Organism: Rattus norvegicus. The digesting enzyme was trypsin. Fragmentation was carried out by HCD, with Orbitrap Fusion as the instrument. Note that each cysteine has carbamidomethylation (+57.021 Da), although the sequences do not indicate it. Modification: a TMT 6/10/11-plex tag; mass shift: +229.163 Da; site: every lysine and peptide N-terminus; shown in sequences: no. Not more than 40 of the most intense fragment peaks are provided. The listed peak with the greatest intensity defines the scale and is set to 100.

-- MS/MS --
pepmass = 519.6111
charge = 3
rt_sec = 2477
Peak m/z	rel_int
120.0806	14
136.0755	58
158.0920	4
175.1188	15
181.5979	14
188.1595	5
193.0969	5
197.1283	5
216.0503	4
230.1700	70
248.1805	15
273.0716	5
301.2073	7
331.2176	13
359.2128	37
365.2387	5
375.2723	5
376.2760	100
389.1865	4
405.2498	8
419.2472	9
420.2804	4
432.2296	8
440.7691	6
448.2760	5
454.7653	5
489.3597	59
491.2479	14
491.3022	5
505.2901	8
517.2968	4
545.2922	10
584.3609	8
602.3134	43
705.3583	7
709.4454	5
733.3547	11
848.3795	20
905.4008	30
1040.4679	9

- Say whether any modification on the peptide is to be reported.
  No modification to report.

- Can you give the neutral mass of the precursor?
  Neutral mass: 1555.811 Da; formula: (m/z − 1.00728) × 3.

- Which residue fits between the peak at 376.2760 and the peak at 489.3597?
  With a residue mass of 113.0841, leucine or isoleucine (L/I) matches the gap of 113.0837.

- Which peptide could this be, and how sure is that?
  EWGMDGYIK
Confidence: 0.99
Could also be: none close

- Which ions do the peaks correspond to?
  [(376.2760, "y1"), (489.3597, "y2"), (709.4454, "y4"), (359.2128, "b1"), (545.2922, "b2"), (602.3134, "b3"), (733.3547, "b4"), (848.3795, "b5"), (905.4008, "b6"), (331.2176, "a1"), (517.2968, "a2"), (705.3583, "a4"), (136.0755, "imm(Y)"), (230.1700, "whole tag")]

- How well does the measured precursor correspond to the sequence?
  theoretical_mz=519.6110; error=+0.3 ppm.

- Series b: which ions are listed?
  b1, b2, b3, b4, b5 and b6.

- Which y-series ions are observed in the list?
  y1, y2 and y4.

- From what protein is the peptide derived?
  Procathepsin L (Ctsl, P07154), residues 305 to 313.